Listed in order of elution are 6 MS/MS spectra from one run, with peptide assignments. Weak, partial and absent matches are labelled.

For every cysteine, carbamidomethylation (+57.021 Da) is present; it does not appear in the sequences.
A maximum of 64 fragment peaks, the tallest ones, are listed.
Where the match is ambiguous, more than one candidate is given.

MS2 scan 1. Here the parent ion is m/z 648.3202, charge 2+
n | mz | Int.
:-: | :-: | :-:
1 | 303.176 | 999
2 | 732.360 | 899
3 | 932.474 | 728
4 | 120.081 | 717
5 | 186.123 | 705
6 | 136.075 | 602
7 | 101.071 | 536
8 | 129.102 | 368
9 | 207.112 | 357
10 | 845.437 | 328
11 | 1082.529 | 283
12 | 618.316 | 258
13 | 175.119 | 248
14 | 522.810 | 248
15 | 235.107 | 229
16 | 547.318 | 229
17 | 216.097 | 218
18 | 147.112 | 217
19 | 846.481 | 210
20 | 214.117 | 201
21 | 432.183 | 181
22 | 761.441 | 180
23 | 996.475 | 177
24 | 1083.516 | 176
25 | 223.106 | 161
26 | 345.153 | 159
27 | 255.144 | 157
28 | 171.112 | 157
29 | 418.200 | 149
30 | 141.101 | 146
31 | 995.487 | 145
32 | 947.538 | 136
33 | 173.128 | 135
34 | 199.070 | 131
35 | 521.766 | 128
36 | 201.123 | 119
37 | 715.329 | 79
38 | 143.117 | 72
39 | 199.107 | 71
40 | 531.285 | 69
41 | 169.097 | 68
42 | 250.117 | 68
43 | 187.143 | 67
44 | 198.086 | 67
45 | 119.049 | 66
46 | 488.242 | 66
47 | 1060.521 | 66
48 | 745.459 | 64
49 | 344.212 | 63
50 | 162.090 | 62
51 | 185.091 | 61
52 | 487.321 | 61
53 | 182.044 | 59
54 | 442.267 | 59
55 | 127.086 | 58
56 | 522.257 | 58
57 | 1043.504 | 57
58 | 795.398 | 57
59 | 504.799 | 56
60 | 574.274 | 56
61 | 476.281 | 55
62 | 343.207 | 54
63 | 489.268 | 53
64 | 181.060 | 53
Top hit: FSQSINSLDQR via the M+1 peak
Posterior probability: 0.90
Lower-ranked matches: none found
Formula: C54H87N17O20; Cleavages seen: 9 of 10; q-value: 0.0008; Neutral mass: 1294.626 Da (M+1 peak)
Matched peaks: 175.119 -> y1; 303.176 -> y2; 418.200 -> y3; 531.285 -> y4; 618.316 -> y5; 732.360 -> y6; 845.437 -> y7; 932.474 -> y8; 1060.521 -> y9; 235.107 -> b2; 715.329 -> y6-NH3; 1043.504 -> y9-NH3; 521.766 -> y9-H2O^2; 522.257 -> y9-NH3^2; 345.153 -> b3-H2O; 432.183 -> b4-H2O; 207.112 -> a2; 173.128 -> internal-SI-CO; 198.086 -> internal-SQ-H2O; 201.123 -> internal-SI; 216.097 -> internal-SQ; 101.071 -> immonium Q; 120.081 -> immonium F

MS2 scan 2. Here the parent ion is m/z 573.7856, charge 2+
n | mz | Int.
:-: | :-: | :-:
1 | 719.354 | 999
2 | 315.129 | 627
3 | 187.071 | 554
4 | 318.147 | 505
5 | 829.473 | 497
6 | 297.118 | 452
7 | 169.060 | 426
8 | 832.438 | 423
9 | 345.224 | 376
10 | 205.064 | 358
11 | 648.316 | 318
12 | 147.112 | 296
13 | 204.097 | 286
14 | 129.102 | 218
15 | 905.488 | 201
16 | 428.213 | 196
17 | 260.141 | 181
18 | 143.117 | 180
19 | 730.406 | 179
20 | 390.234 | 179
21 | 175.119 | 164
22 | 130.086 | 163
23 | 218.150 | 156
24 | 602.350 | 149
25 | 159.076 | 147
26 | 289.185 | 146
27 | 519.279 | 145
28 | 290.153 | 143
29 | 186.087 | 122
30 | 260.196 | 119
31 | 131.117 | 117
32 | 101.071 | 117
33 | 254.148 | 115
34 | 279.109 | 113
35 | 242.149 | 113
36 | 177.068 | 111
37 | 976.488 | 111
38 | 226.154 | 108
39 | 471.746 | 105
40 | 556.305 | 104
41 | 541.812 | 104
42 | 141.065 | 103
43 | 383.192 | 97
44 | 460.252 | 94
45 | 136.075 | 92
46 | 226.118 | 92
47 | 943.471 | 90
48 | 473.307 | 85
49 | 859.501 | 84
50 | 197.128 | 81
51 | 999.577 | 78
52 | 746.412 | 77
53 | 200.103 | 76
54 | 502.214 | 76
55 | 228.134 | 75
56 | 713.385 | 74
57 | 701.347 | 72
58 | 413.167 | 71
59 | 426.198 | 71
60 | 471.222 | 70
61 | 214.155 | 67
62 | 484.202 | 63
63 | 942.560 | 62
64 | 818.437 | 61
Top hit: [Formyl]-SAQLAEETAAK
Posterior probability: 0.80
Lower-ranked matches: S[Formyl]AQLAEETAAK [0.10]
Neutral mass: 1145.557 Da
Matched peaks under the best match: 147.112 -> y1; 218.150 -> y2; 289.185 -> y3; 390.234 -> y4; 519.279 -> y5; 260.141 -> y5^2; 648.316 -> y6; 719.354 -> y7; 832.438 -> y8; 187.071 -> b2; 315.129 -> b3; 428.213 -> b4; 129.102 -> y1-H2O; 130.086 -> y1-NH3; 701.347 -> y7-H2O; 943.471 -> y9-NH3; 471.746 -> y9-H2O^2; 169.060 -> b2-H2O; 297.118 -> b3-H2O; 159.076 -> a2; 200.103 -> internal-AQ; 214.155 -> internal-QL-CO; 242.149 -> internal-QL; 101.071 -> immonium Q

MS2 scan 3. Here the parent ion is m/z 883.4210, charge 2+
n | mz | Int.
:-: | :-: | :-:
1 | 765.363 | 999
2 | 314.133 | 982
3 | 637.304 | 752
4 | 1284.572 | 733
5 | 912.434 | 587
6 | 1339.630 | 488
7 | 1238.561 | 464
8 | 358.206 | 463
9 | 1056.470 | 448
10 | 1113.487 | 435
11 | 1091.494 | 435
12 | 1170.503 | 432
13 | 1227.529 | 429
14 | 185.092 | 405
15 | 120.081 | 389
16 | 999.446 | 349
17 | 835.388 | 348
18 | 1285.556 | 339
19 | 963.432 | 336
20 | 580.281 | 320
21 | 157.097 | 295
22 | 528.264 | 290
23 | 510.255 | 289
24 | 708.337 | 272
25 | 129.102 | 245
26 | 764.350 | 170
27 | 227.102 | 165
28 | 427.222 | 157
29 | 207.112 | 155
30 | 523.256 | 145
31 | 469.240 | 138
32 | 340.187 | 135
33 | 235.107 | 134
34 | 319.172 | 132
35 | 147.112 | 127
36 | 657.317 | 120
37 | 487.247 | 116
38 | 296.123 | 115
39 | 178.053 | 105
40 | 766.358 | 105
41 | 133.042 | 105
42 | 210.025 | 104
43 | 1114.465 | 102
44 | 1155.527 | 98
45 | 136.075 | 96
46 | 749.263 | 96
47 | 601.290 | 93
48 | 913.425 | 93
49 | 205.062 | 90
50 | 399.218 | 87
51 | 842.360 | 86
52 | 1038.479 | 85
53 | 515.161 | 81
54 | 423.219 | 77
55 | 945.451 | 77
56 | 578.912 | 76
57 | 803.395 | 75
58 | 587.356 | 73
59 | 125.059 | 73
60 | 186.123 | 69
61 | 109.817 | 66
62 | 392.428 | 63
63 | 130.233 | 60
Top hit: SPELTFQQAYNQ[Deamidated]PNK
Posterior probability: 0.85
Lower-ranked matches: SPELTFQQAYN[Deamidated]QPNK [0.10]
Formula: C78H116N20O27; Cleavages seen: 12 of 14; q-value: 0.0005; Neutral mass: 1764.827 Da
Matched peaks under the best match: 147.112 -> y1; 358.206 -> y3; 487.247 -> y4; 601.290 -> y5; 764.350 -> y6; 835.388 -> y7; 1091.494 -> y9; 1238.561 -> y10; 1339.630 -> y11; 185.092 -> b2; 314.133 -> b3; 427.222 -> b4; 528.264 -> b5; 803.395 -> b7; 129.102 -> y1-H2O; 469.240 -> y4-H2O; 296.123 -> b3-H2O; 510.255 -> b5-H2O; 657.317 -> b6-H2O; 913.425 -> b8-H2O; 157.097 -> a2; 340.187 -> internal-PEL; 120.081 -> immonium F; 136.075 -> immonium Y

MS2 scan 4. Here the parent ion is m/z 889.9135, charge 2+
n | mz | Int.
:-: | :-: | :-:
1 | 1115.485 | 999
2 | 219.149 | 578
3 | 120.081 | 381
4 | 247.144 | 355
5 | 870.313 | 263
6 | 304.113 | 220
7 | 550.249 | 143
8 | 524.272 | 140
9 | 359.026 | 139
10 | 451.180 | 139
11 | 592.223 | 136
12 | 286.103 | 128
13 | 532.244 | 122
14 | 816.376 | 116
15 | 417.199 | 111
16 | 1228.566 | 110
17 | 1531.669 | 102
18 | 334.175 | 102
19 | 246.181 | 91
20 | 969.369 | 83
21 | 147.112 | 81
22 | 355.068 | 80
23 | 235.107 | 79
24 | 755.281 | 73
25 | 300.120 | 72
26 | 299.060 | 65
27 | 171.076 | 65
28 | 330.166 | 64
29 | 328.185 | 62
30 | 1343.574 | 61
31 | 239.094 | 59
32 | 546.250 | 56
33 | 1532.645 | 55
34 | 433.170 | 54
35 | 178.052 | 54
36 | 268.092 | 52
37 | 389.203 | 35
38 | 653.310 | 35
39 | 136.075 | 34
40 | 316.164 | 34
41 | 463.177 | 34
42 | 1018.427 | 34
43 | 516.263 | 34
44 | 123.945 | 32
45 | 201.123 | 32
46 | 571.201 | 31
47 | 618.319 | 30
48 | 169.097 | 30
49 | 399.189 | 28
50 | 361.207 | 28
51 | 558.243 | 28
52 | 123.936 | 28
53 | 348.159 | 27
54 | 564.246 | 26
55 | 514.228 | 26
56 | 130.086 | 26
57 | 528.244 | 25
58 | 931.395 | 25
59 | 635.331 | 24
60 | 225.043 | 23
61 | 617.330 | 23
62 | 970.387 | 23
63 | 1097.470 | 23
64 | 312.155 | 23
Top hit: VFSTDIPSDYEYDVK via the M+1 peak
Posterior probability: 0.99
Lower-ranked matches: none found
Formula: C81H116N16O29; Cleavages seen: 12 of 14; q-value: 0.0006; Neutral mass: 1777.812 Da (M+1 peak)
Matched peaks: 147.112 -> y1; 246.181 -> y2; 361.207 -> y3; 524.272 -> y4; 653.310 -> y5; 816.376 -> y6; 931.395 -> y7; 1018.427 -> y8; 1115.485 -> y9; 558.243 -> y9^2; 1228.566 -> y10; 1531.669 -> y13; 247.144 -> b2; 334.175 -> b3; 550.249 -> b5; 1532.645 -> b13; 130.086 -> y1-NH3; 1097.470 -> y9-H2O; 316.164 -> b3-H2O; 532.244 -> b5-H2O; 219.149 -> a2; 235.107 -> internal-FS; 286.103 -> internal-STD-H2O; 300.120 -> internal-PSD; 304.113 -> internal-STD; 312.155 -> internal-TDI-H2O; 330.166 -> internal-TDI; 417.199 -> internal-STDI; 451.180 -> internal-FSTD; 463.177 -> internal-PSDY; 571.201 -> internal-DYEY; 592.223 -> internal-PSDYE; 755.281 -> internal-PSDYEY; 120.081 -> immonium F; 136.075 -> immonium Y

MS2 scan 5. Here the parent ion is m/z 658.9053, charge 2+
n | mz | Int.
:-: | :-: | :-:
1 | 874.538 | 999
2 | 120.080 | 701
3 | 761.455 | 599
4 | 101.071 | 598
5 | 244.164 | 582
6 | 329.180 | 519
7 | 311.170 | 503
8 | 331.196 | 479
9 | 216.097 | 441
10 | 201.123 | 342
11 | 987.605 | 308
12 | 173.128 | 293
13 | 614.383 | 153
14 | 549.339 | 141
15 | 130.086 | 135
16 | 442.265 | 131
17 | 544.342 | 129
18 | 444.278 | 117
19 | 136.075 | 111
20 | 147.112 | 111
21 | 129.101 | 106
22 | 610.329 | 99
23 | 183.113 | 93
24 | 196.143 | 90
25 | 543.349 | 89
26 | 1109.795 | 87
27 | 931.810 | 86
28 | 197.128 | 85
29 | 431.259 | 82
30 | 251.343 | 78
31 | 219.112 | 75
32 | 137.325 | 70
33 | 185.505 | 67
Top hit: ISQILFAVISPK via the M+1 peak
Posterior probability: 0.99
Lower-ranked matches: none found
Formula: C63H106N14O16; Cleavages seen: 10 of 11; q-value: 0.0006; Neutral mass: 1315.796 Da (M+1 peak)
Matched peaks: 147.112 -> y1; 244.164 -> y2; 331.196 -> y3; 444.278 -> y4; 543.349 -> y5; 614.383 -> y6; 761.455 -> y7; 874.538 -> y8; 987.605 -> y9; 201.123 -> b2; 329.180 -> b3; 442.265 -> b4; 129.101 -> y1-H2O; 130.086 -> y1-NH3; 549.339 -> y10-H2O^2; 183.113 -> b2-H2O; 311.170 -> b3-H2O; 173.128 -> a2; 216.097 -> internal-SQ; 219.112 -> internal-FA; 101.071 -> immonium Q; 120.080 -> immonium F

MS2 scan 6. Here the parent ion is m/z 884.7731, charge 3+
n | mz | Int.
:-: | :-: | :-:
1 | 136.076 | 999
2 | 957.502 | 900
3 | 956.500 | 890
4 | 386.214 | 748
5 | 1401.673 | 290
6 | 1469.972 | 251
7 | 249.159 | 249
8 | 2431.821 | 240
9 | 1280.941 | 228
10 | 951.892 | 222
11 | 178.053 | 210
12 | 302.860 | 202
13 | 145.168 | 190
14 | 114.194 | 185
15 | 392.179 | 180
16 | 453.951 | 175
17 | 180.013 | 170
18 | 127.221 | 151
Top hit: IYDLSSIGYLEYNYPSTSVVPNR via the M+2 peak
Posterior probability: 0.60
Lower-ranked matches: other [0.40]
Neutral mass: 2651.297 Da (M+2 peak)
Matched peaks: 386.214 -> y3; 956.500 -> y9; 392.179 -> b3; 249.159 -> a2; 136.076 -> immonium Y; 957.502 -> y9 13C

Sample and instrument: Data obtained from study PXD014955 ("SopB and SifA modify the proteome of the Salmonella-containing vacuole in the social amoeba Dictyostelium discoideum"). Species in the dataset: Dictyostelium discoideum and Salmonella enterica subsp. enterica serovar Typhimurium str. 14028S. Sample details: fraction: gel slice 1. Cleaved with trypsin. Recorded with HCD fragmentation (instrument: Q Exactive).